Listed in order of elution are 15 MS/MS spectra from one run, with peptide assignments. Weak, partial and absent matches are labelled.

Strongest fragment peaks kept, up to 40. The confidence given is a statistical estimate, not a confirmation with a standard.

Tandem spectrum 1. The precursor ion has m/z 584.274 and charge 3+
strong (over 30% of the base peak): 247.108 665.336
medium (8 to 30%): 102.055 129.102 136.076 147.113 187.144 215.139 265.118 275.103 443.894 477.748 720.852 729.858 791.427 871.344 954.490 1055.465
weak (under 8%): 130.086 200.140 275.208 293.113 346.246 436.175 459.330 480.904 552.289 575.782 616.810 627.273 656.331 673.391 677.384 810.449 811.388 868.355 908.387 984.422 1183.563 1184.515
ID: EYEPEREDEDLAKK
Posterior probability: 90%
Explained intensity: 63%
Precursor neutral mass: 1749.800 Da
Annotation:
147.113  y1
275.208  y2
346.246  y3
459.330  y4
552.289  y9++
616.810  y10++
665.336  y11++
443.894  y11+++
729.858  y12++
811.388  y13++
293.113  b2
129.102  y1-H2O
130.086  y1-NH3
656.331  y11-H2O++
720.852  y12-H2O++
275.103  b2-H2O
102.055  a1
265.118  a2
200.140  internal-AK
627.273  internal-PERED
136.076  Imm-Y

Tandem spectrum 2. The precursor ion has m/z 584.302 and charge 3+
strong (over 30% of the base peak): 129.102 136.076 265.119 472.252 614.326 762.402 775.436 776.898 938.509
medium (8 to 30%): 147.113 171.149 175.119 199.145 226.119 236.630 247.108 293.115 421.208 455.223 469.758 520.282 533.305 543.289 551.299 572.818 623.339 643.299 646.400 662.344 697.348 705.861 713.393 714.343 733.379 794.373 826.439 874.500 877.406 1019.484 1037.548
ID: DNKGDLAYVEINGSKK
Posterior probability: 90%
Explained intensity: 29%
Precursor neutral mass: 1749.884 Da
Annotation:
147.113  y1
533.305  y5
775.436  y7
874.500  y8
643.299  b6
714.343  b7
877.406  b8
129.102  y1-H2O
136.076  Imm-Y
Looks chimeric with: EYVEKYPQVAAPAER [z=3] - y1 175.119, b2 293.115, y4 472.252, y5 543.289, y6 614.326, y7 713.393, y9 938.509

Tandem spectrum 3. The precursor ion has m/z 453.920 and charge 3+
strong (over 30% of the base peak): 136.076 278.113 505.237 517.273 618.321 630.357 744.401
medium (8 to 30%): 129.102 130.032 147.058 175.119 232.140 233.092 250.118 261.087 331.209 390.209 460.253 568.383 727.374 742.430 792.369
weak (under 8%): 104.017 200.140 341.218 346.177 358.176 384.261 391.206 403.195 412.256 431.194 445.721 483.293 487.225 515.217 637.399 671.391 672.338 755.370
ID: IKLAAAC[+71.0371]LDSQR
Posterior probability: 90%
Precursor neutral mass: 1358.738 Da
Annotation:
175.119  y1
390.209  y3
505.237  y4
618.321  y5
792.369  y6
568.383  b6
742.430  b7
487.225  y4-H2O
384.261  internal-KLAA
Looks chimeric with: YNLGEVGR [z=2] - y2 232.140, b2 278.113, y3 331.209, y4 460.253, y5 517.273, y6 630.357, y7 744.401

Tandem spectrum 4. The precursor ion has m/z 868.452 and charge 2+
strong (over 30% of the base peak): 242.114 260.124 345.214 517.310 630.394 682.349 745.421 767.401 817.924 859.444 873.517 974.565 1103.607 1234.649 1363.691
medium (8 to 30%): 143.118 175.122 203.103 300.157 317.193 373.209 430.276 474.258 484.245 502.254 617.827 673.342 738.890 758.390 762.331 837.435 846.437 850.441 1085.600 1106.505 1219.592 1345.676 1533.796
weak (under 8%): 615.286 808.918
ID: TTGIEMETKDISLAAR
Posterior probability: 99%
Explained intensity: 95%
Precursor neutral mass: 1734.889 Da
Annotation:
317.193  y3
430.276  y4
517.310  y5
630.394  y6
745.421  y7
873.517  y8
974.565  y9
1103.607  y10
1234.649  y11
617.827  y11++
1363.691  y12
682.349  y12++
738.890  y13++
1533.796  y14
767.401  y14++
817.924  y15++
203.103  b2
260.124  b3
373.209  b4
502.254  b5
762.331  b7
1106.505  b10
1219.592  b11
1085.600  y10-H2O
1345.676  y12-H2O
673.342  y12-H2O++
758.390  y14-H2O++
808.918  y15-H2O++
242.114  b3-H2O
484.245  b5-H2O
615.286  b6-H2O
345.214  a4
474.258  a5
859.444  prec-H2O++
300.157  internal-GIE

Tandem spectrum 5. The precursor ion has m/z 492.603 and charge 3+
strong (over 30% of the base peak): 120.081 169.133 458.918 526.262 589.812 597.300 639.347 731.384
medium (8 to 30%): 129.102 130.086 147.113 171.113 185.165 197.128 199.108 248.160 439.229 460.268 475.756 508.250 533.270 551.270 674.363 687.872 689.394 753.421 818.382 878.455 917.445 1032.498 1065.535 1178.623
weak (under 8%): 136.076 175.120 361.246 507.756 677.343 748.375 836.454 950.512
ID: TPVLDNFGRDLTK
Posterior probability: 99%
Explained intensity: 70%
Precursor neutral mass: 1474.787 Da
Annotation:
147.113  y1
248.160  y2
361.246  y3
689.394  y6
950.512  y8
475.756  y8++
1065.535  y9
533.270  y9++
1178.623  y10
589.812  y10++
639.347  y11++
687.872  y12++
458.918  y12+++
199.108  b2
129.102  y1-H2O
130.086  y1-NH3
171.113  a2
169.133  internal-PV-CO
197.128  internal-PV
120.081  Imm-F

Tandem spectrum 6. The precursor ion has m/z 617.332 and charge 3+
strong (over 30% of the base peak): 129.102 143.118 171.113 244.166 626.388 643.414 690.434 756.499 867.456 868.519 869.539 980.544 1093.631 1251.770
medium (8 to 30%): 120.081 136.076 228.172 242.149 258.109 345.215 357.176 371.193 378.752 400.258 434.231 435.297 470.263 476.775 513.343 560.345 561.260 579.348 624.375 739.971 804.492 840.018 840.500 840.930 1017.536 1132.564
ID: AVASYLIDSGIDENRVK
Posterior probability: 90%
Explained intensity: 19%
Precursor neutral mass: 1848.974 Da
Annotation:
1017.536  y9
1132.564  y10
171.113  b2
242.149  b3
129.102  y1-H2O
228.172  y2-H2O
143.118  a2
136.076  Imm-Y
Looks chimeric with: IGAEVKPGDILIGKITPK [z=3] - y2 244.166, y3 345.215, b4 371.193, b5 470.263, y6 643.414, y7 756.499, b9 867.456, b10 980.544, b11 1093.631, y12 1251.770

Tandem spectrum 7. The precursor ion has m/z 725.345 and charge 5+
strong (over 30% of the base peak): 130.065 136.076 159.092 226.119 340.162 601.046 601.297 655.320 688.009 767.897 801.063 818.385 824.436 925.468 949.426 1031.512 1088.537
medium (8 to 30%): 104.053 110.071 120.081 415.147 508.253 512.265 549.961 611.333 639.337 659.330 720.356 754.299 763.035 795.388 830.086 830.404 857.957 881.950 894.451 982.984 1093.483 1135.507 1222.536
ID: HLEQFYMWSPQNPDSDIPTDRQNAIHNNVR
Posterior probability: 99%
Explained intensity: 80%
Precursor neutral mass: 3621.689 Da
Annotation:
639.337  y5
611.333  y10++
767.897  y13++
512.265  y13+++
824.436  y14++
549.961  y14+++
881.950  y15++
925.468  y16++
982.984  y17++
1031.512  y18++
688.009  y18+++
1088.537  y19++
801.063  y21+++
508.253  b4
655.320  b5
818.385  b6
949.426  b7
1135.507  b8
1222.536  b9
1093.483  b18++
226.119  internal-PQ
340.162  internal-PQN
415.147  internal-PDSD
104.053  Imm-M
110.071  Imm-H
120.081  Imm-F
136.076  Imm-Y
159.092  Imm-W

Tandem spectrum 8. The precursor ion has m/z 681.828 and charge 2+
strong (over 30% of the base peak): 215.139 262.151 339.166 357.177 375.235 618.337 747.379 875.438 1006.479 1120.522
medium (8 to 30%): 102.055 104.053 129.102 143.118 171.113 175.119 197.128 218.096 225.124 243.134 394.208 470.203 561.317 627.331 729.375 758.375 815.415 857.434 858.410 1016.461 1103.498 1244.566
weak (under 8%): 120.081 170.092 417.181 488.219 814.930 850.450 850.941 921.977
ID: ELNMQEGWLSR
Posterior probability: 99%
Explained intensity: 82%
Precursor neutral mass: 1361.641 Da
Annotation:
175.119  y1
262.151  y2
375.235  y3
561.317  y4
618.337  y5
747.379  y6
875.438  y7
1006.479  y8
1120.522  y9
243.134  b2
357.177  b3
488.219  b4
729.375  y6-H2O
857.434  y7-H2O
858.410  y7-NH3
1103.498  y9-NH3
225.124  b2-H2O
339.166  b3-H2O
470.203  b4-H2O
102.055  a1
215.139  a2
104.053  Imm-M

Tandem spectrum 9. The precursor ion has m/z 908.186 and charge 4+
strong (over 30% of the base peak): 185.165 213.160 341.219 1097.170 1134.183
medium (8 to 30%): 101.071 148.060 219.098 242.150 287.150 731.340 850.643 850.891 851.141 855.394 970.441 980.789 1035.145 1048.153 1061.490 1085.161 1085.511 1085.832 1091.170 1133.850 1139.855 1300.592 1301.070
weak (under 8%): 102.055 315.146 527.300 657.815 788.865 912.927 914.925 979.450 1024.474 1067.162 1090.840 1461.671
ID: VIQWYNLLHDHGITDFSEPKENKETEESAAE
Posterior probability: 90%
Explained intensity: 61%
Precursor neutral mass: 3628.715 Da
Annotation:
148.060  y1
219.098  y2
1461.671  y13
731.340  y13++
980.789  y26+++
1035.145  y27+++
1097.170  y28+++
1139.855  y29+++
213.160  b2
341.219  b3
527.300  b4
185.165  a2
242.150  internal-IQ
287.150  internal-QW-CO
315.146  internal-QW
101.071  Imm-Q
102.055  Imm-E

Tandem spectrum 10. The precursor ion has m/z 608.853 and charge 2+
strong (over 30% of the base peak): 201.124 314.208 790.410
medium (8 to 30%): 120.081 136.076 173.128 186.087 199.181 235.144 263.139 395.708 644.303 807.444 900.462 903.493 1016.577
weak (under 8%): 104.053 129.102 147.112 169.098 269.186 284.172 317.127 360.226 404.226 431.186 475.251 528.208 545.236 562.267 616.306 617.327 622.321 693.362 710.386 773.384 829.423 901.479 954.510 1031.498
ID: SILIPAFDNVK
Posterior probability: 99%
Explained intensity: 71%
Precursor neutral mass: 1215.691 Da
Annotation:
147.112  y1
360.226  y3
475.251  y4
622.321  y5
693.362  y6
790.410  y7
395.708  y7++
903.493  y8
1016.577  y9
201.124  b2
314.208  b3
129.102  y1-H2O
773.384  y7-NH3
173.128  a2
169.098  internal-PA
545.236  internal-PAFDN
644.303  internal-PAFDNV
120.081  Imm-F

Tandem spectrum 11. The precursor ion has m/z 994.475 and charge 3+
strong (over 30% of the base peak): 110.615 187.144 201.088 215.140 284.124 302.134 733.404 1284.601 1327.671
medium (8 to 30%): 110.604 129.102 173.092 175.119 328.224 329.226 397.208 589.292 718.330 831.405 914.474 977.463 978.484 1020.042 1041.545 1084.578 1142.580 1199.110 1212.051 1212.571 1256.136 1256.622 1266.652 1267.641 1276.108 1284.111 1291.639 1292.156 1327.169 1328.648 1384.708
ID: AETLPSEVNWNNWC[+71.0371]GPAPLLEYNHR
Posterior probability: 90%
Precursor neutral mass: 2980.403 Da
Annotation:
175.119  y1
589.292  y4
718.330  y5
831.405  y6
1041.545  y8
1266.652  y11
1284.111  y21++
201.088  b2
302.134  b3
284.124  b3-H2O
397.208  b4-H2O
173.092  a2

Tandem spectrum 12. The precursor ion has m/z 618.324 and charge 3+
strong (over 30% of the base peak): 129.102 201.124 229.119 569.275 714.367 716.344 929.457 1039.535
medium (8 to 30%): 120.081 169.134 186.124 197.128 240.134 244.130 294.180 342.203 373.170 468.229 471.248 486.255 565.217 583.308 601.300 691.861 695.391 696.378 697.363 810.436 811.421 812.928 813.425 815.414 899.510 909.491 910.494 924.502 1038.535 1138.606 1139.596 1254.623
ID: DLLEKDPLNVFTC[+71.0371]FK
Posterior probability: 90%
Precursor neutral mass: 1851.950 Da
Annotation:
294.180  y2
468.229  y3
569.275  y4
716.344  y5
815.414  y6
929.457  y7
1139.596  y9
1254.623  y10
691.861  y11++
812.928  y13++
229.119  b2
342.203  b3
471.248  b4
714.367  b6
811.421  b7
924.502  b8
129.102  y1-H2O
201.124  a2
244.130  internal-KD
373.170  internal-EKD
486.255  internal-LEKD
120.081  Imm-F
813.425  y13++ iso1

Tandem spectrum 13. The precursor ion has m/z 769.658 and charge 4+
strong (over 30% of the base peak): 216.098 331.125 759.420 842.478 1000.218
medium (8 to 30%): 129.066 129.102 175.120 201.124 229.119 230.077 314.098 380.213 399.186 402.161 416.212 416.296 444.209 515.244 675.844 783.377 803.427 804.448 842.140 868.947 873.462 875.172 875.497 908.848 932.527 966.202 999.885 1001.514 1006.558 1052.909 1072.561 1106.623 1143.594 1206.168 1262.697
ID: GKMINAIGIAQEIMAALPNKEVPEHTSGR
Posterior probability: 60%
Precursor neutral mass: 3074.603 Da
Annotation:
175.120  y1
783.377  y7
675.844  y12++
803.427  y15++
868.947  y16++

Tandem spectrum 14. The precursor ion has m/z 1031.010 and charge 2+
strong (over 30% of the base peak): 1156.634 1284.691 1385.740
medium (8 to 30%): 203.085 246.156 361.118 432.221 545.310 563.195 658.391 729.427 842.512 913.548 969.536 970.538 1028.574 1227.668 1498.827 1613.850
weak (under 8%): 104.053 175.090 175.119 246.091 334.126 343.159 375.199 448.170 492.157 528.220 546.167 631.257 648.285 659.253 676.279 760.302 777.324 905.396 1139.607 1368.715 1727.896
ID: AMMNDITGAQDALALLGEAR
Posterior probability: 99%
Explained intensity: 94%
Precursor neutral mass: 2060.005 Da
Annotation:
175.119  y1
246.156  y2
375.199  y3
432.221  y4
545.310  y5
658.391  y6
729.427  y7
842.512  y8
913.548  y9
1028.574  y10
1156.634  y11
1227.668  y12
1284.691  y13
1385.740  y14
1498.827  y15
1613.850  y16
1727.896  y17
203.085  b2
334.126  b3
448.170  b4
563.195  b5
676.279  b6
777.324  b7
1139.607  y11-NH3
1368.715  y14-NH3
546.167  b5-NH3
659.253  b6-NH3
760.302  b7-NH3
175.090  a2
648.285  a6
246.091  internal-MN
343.159  internal-NDI
361.118  internal-MND
492.157  internal-MMND
104.053  Imm-M

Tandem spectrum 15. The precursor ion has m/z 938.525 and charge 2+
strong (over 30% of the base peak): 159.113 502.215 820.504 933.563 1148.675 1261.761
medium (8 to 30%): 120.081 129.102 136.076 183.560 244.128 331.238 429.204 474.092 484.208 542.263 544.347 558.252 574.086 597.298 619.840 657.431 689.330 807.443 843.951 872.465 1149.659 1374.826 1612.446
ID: SVGEEIINTLYLNGIIK
Posterior probability: 99%
Explained intensity: 61%
Precursor neutral mass: 1875.035 Da
Annotation:
544.347  y5
657.431  y6
820.504  y7
933.563  y8
1148.675  y10
1261.761  y11
1374.826  y12
244.128  b3
502.215  b5
129.102  y1-H2O
484.208  b5-H2O
597.298  b6-H2O
159.113  a2
136.076  Imm-Y

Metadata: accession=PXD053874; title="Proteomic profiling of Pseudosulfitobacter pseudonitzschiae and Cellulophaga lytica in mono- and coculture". Organisms in this study: Cellulophaga lytica and Pseudosulfitobacter pseudonitzschiae. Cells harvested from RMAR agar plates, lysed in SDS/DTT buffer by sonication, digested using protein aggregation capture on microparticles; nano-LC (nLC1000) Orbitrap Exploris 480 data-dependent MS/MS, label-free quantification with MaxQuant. The sample: material: cells from agar colonies; medium: RMAR agar (1.2% agar). The sample was digested using trypsin. Instrument: Orbitrap Exploris 480; fragmentation: HCD.